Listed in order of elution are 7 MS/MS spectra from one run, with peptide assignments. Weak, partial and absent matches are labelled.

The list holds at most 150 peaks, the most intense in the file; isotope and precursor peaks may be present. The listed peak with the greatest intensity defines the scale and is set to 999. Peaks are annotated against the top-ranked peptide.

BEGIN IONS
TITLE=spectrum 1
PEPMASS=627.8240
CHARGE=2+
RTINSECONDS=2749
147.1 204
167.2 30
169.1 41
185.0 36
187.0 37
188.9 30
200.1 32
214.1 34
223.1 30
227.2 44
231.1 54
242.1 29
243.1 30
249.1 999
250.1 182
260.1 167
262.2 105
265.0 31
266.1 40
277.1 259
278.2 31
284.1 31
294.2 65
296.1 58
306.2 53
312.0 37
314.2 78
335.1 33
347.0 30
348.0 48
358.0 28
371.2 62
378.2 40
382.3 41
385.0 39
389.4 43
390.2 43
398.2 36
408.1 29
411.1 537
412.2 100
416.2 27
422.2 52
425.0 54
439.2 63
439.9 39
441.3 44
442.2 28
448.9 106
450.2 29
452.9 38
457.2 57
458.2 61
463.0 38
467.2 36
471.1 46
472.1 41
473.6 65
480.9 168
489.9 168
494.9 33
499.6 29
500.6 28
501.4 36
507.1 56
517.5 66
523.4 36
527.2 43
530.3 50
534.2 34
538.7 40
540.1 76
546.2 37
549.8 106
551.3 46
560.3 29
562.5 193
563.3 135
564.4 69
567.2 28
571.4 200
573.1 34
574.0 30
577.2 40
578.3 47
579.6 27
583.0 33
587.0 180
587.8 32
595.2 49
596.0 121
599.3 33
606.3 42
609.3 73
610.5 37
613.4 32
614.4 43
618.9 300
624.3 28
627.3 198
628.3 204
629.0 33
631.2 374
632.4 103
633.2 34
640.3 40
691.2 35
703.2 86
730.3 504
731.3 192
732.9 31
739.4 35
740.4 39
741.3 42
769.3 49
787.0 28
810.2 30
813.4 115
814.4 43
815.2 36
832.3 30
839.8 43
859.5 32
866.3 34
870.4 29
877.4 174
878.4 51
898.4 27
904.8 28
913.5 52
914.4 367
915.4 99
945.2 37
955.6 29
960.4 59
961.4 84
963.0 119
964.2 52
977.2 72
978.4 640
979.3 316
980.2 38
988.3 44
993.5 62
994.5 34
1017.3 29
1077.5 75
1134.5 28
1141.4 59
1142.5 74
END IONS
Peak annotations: y1 147.1; y2 260.1; y5 631.2; y6 730.3; y7 877.4; y8 978.4; y8^2+ 489.9; y9^2+ 571.4; b2 277.1; b3 378.2; b5 624.3; b7 866.3; y2-H2O 242.1; y2-NH3 243.1; y8-NH3 961.4; y8-H2O^2+ 480.9; y9-H2O^2+ 562.5; a2 249.1; prec-H2O^2+ 618.9; y5 iso1 632.4; y6 iso1 731.3; y7 iso1 878.4; y8 iso1 979.3
Likeliest peptide: LYTM[Oxidation]VNQELK 0.99
Elemental formula: C55H91N13O18S; Theoretical neutral mass: 1253.6326 Da

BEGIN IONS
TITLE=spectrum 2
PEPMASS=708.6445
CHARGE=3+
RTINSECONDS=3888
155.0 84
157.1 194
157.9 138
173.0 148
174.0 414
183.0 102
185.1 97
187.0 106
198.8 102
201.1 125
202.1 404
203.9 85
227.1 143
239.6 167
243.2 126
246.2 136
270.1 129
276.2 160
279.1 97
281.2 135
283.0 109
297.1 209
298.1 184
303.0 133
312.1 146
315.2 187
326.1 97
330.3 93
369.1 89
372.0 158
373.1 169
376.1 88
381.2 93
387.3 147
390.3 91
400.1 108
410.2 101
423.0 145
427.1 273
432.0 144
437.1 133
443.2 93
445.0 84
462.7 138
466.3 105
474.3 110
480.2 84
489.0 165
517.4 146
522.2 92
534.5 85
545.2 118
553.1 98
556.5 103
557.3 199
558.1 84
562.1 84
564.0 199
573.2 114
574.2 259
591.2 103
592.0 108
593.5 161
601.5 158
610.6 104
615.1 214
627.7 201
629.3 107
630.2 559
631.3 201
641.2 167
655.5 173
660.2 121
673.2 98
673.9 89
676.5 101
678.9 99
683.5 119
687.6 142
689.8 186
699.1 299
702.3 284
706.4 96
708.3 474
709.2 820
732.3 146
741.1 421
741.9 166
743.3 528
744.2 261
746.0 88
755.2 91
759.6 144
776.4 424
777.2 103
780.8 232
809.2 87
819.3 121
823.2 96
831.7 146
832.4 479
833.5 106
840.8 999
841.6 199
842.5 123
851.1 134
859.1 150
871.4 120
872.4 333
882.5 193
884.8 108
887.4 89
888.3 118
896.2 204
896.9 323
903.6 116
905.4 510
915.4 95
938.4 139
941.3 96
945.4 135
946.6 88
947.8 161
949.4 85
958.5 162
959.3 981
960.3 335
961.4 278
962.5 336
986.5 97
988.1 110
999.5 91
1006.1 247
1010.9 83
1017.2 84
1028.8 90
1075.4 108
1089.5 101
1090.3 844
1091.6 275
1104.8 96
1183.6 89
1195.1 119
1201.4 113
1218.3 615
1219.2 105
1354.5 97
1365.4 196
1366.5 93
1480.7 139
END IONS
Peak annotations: y2 246.2; y5 630.2; y6 743.3; y7 872.4; y8 959.3; y9 1090.3; y10 1218.3; y11 1365.4; y11^2+ 683.5; y12 1480.7; y12^2+ 741.1; y13^2+ 776.4; y14^2+ 840.8; y15^2+ 905.4; b2 202.1; b3 315.2; b5 573.2; b15^2+ 871.4; b3-H2O 297.1; b8-H2O 888.3; a2 174.0; y5 iso1 631.3; y6 iso1 744.2; y8 iso1 960.3; y10 iso1 1219.2; y11 iso1 1366.5
Likeliest peptide: NSLEEADFQMSELSC[Carbamidomethyl]HAR 0.99
Elemental formula: C86H134N26O33S2; Theoretical neutral mass: 2122.9048 Da

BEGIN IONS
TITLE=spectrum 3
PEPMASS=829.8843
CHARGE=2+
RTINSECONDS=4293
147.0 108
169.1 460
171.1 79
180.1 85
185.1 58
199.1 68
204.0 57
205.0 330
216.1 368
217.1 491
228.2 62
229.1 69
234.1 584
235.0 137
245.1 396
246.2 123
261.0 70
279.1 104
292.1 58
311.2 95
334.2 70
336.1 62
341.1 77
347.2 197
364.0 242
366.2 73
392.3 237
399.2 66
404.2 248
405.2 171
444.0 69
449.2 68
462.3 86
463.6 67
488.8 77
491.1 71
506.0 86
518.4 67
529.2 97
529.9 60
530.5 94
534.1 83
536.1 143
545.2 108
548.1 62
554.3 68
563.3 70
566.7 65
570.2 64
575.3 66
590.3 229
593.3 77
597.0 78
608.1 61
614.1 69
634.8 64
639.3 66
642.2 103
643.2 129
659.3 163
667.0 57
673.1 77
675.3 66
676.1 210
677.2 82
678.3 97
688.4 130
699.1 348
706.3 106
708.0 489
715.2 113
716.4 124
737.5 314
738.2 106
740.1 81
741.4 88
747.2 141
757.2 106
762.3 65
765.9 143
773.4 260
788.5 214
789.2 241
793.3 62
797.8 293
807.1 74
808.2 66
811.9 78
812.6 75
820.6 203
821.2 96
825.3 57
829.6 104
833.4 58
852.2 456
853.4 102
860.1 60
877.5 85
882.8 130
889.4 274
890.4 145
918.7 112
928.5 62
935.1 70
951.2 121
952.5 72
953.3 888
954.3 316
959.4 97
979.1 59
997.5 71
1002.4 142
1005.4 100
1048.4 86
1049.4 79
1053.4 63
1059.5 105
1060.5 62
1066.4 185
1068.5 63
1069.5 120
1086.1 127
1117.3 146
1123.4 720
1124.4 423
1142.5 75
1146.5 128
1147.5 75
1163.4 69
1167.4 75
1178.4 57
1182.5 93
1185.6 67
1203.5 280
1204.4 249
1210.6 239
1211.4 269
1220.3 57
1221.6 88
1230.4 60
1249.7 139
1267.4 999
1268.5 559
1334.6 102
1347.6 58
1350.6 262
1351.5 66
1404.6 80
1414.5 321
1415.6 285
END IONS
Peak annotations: y1 147.0; y2 234.1; y3 347.2; y4 404.2; y5 590.3; y6 737.5; y7 852.2; y8 953.3; y9 1066.4; y10 1123.4; y11 1210.6; y12 1267.4; y13 1414.5; y13^2+ 708.0; y14^2+ 773.4; b2 245.1; b3 392.3; b4 449.2; b5 536.1; b6 593.3; b7 706.3; b8 807.1; b10 1069.5; y9-H2O 1048.4; b8-H2O 789.2; a2 217.1; a3 364.0; prec-H2O^2+ 820.6; y7 iso1 853.4; y8 iso1 954.3; y10 iso1 1124.4; y12 iso1 1268.5; y13 iso1 1415.6
Likeliest peptide: LMM[Oxidation]GSGLTDM[Oxidation]WGISK 0.99
Elemental formula: C70H115N17O23S3; Theoretical neutral mass: 1657.7514 Da

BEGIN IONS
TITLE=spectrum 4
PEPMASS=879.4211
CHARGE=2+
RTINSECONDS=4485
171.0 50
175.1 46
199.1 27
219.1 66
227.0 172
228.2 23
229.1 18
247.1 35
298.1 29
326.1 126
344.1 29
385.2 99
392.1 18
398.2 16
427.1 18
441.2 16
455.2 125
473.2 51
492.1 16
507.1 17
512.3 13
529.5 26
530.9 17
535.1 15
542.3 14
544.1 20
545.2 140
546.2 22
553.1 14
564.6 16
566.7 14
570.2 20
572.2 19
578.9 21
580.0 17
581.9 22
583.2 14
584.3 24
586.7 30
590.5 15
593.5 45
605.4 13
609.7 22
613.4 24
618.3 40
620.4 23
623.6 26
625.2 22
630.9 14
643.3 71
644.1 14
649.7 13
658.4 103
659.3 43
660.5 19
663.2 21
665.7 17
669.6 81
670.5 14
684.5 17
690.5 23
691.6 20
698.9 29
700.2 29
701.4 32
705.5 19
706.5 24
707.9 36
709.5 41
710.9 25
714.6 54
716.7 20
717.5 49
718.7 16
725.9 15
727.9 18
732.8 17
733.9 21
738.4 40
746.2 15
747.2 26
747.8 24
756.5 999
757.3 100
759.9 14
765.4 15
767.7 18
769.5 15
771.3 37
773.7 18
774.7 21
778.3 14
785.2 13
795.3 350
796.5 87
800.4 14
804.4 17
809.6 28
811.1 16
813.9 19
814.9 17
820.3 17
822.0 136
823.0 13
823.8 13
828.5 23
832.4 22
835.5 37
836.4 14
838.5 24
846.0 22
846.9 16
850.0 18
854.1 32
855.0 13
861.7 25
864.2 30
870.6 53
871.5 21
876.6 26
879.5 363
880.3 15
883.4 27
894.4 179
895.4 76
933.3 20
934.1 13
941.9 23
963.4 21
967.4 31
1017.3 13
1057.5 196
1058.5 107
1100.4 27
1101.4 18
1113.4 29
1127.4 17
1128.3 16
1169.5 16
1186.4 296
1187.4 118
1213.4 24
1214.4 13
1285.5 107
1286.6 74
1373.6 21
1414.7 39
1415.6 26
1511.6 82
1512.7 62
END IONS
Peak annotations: y1 175.1; y3 385.2; y4 545.2; y5 658.4; y6 795.3; y7 894.4; y8 1057.5; y9 1186.4; y10 1285.5; y10^2+ 643.3; y11 1414.7; y12 1511.6; y12^2+ 756.5; y13^2+ 822.0; b2 247.1; b3 344.1; b4 473.2; b7 864.2; b8 963.4; b9 1100.4; b10 1213.4; b11 1373.6; b3-H2O 326.1; b4-H2O 455.2; a5 544.1; y4 iso1 546.2; y5 iso1 659.3; y6 iso1 796.5; y7 iso1 895.4; y8 iso1 1058.5; b9 iso1 1101.4; y9 iso1 1187.4; b10 iso1 1214.4; y10 iso1 1286.6; y11 iso1 1415.6; y12 iso1 1512.7
Likeliest peptide: DMPEVEYVHLC[Carbamidomethyl]PIR 0.99
Elemental formula: C77H120N20O23S2; Theoretical neutral mass: 1756.8277 Da

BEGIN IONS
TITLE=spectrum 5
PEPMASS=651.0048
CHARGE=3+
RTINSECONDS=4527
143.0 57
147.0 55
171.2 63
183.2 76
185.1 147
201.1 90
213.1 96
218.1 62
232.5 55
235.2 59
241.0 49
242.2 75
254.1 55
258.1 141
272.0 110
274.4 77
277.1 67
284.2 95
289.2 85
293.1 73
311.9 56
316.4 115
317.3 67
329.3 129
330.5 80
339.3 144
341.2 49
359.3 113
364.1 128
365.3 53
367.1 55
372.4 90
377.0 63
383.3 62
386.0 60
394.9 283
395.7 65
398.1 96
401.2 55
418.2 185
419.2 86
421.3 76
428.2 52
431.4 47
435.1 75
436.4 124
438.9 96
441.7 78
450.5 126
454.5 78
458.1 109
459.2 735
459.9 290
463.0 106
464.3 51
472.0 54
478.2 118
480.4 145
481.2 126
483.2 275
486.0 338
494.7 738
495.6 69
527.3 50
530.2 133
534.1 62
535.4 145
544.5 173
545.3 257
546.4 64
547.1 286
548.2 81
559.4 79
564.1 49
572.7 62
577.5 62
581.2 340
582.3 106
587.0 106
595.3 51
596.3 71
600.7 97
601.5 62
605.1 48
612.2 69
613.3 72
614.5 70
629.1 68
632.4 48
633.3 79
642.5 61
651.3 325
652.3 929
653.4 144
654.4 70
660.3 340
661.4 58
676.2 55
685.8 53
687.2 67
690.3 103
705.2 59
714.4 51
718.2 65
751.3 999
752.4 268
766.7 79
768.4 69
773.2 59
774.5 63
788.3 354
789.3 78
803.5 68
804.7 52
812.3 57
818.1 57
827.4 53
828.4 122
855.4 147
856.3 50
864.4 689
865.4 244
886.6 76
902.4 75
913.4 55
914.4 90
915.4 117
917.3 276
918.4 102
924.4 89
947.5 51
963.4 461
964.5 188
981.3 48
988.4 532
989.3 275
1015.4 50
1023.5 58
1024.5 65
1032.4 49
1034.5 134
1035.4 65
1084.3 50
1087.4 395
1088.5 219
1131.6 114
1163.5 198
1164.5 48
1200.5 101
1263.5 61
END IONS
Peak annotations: y1 147.0; y2 218.1; y3 289.2; y4 418.2; y5 581.2; y7 751.3; y8 864.4; y9 963.4; y10 1034.5; y11 1163.5; b4 547.1; b5 660.3; b6 788.3; b6^2+ 394.9; b7 917.3; b7^2+ 459.2; b8 988.4; b8^2+ 494.7; b9 1087.4; b9^2+ 544.5; b10 1200.5; b10^2+ 600.7; b12^2+ 685.8; b4 iso1 548.2; b5 iso1 661.4; y7 iso1 752.4; b6 iso1 789.3; y8 iso1 865.4; b7 iso1 918.4; y9 iso1 964.5; b8 iso1 989.3; y10 iso1 1035.4; b9 iso1 1088.5; y11 iso1 1164.5
Likeliest peptide: M[Oxidation]RQDLQEAVLVAYEAAK 0.99
Elemental formula: C84H139N23O28S; Theoretical neutral mass: 1949.9881 Da

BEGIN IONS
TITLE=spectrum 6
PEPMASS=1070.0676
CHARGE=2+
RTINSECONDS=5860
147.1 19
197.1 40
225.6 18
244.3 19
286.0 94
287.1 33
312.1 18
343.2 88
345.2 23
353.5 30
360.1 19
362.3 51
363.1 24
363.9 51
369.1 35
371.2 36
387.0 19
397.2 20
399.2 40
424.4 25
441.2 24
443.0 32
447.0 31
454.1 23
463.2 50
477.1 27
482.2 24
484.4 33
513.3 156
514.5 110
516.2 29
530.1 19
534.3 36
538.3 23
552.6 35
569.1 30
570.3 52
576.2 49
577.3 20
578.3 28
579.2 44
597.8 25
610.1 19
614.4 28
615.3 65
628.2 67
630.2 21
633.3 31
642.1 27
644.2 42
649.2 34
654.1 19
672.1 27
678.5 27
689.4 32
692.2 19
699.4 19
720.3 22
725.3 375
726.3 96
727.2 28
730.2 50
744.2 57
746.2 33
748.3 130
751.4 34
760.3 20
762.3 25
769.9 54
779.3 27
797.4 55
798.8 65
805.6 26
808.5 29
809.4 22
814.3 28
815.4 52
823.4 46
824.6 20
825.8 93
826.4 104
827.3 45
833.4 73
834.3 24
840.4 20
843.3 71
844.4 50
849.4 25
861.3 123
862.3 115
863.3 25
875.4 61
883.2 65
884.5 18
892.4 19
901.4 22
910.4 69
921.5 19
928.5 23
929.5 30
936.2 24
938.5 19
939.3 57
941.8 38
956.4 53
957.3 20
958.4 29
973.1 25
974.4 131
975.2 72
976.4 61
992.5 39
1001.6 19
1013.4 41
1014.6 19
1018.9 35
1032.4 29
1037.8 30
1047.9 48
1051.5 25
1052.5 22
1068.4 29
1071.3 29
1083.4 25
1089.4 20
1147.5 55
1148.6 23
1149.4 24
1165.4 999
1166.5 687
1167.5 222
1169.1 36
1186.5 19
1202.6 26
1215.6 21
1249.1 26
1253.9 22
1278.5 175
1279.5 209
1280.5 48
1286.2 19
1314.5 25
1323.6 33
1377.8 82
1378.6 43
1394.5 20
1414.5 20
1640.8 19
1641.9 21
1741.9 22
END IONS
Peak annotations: y1 147.1; y3 343.2; y5 513.3; y6 628.2; y7 725.3; y8 826.4; y9 939.3; y11 1165.4; y12 1278.5; y13 1377.8; b3 286.0; b4 399.2; b6 615.3; b7 762.3; b8 861.3; b9 974.4; y8-H2O 808.5; y10-NH3 1051.5; y11-H2O 1147.5; b5-H2O 482.2; b7-H2O 744.2; b8-H2O 843.3; b9-H2O 956.4; a4 371.2; y7 iso1 726.3; y8 iso1 827.3; b8-H2O iso1 844.4; b9-H2O iso1 957.3; y10-NH3 iso1 1052.5; y11 iso1 1166.5; y13 iso1 1378.6
Likeliest peptide: IDGLTDM[Oxidation]VIPELTPDGLPVK 0.99
Elemental formula: C95H159N21O32S; Theoretical neutral mass: 2138.1181 Da

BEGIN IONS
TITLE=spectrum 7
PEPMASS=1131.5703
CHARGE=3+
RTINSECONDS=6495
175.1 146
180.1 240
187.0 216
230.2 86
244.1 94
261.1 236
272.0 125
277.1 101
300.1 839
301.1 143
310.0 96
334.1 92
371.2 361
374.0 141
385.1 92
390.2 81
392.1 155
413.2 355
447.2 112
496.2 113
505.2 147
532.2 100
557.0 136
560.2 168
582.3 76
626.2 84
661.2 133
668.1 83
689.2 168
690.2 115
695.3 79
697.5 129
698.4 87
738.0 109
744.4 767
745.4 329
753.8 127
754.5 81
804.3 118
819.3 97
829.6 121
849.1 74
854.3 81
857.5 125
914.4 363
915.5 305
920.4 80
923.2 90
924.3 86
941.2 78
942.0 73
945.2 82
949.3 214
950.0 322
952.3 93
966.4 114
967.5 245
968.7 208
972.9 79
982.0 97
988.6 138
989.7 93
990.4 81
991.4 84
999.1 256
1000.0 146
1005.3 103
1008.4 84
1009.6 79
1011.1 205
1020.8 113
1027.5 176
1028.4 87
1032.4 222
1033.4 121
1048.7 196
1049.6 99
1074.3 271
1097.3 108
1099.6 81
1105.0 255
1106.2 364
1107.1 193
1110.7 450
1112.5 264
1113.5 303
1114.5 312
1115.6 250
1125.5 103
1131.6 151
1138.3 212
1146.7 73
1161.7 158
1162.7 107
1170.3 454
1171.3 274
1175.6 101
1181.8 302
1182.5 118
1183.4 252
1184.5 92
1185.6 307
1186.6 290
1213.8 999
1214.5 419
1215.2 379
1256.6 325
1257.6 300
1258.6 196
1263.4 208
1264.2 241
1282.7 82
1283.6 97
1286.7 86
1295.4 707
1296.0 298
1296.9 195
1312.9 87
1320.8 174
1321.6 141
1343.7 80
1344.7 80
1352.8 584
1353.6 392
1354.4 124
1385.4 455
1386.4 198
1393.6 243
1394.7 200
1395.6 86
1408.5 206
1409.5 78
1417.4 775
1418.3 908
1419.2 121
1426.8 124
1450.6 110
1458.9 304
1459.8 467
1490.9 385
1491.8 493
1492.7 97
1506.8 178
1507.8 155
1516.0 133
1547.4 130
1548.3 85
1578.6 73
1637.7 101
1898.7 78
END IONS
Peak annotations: y1 175.1; y3 371.2; y6 744.4; y7 857.5; y8 914.4; y9 1027.5; y10 1114.5; y11 1185.6; y12 1256.6; y13 1393.6; y13^2+ 697.5; y14 1506.8; y14^2+ 753.8; y15^2+ 819.3; y17^2+ 950.0; y18^2+ 999.1; y19^2+ 1048.7; y20^2+ 1106.2; y21^2+ 1170.3; y22^2+ 1213.8; y23^2+ 1295.4; y24^2+ 1352.8; y25^2+ 1417.4; y26^2+ 1490.9; y27^2+ 1547.4; b2 187.0; b3 300.1; b4 413.2; b5 560.2; b6 689.2; b7 804.3; b10 1182.5; b21^2+ 1183.4; b17-H2O^2+ 991.4; a5 532.2; prec-H2O^3+ 1125.5; y6 iso1 745.4; y9 iso1 1028.4; y10 iso1 1115.6; y11 iso1 1186.6; y12 iso1 1257.6; y13 iso1 1394.7; y14 iso1 1507.8
Likeliest peptide: GEILM[Oxidation]EDYSQDVVM[Oxidation]LMLHAASLGLPYLPVR 0.50 / GEILM[Oxidation]EDYSQDVVMLM[Oxidation]LHAASLGLPYLPVR 0.45
The site of the modification is ambiguous.

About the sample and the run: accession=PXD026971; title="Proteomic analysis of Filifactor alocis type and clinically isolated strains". The specimen is from Filifactor alocis. Plate-grown cells (FAA, anaerobic, 3 days) suspended in PBS, digested with PreOmics iST kit; nano-LC C18 (EASY-Spray) 110 min gradient, Orbitrap Fusion DDA, HCD ion trap MS/MS; pooled reference sample for Progenesis label-free quantification. Sample conditions: material: cells; medium: fastidious anaerobe agar; time: 3 days; extract: tryptic digest (PreOmics iST). Digestion protease: trypsin. Instrument: Orbitrap Fusion (fragmentation by HCD). The fragment scans are low resolution (about ±0.5 m/z).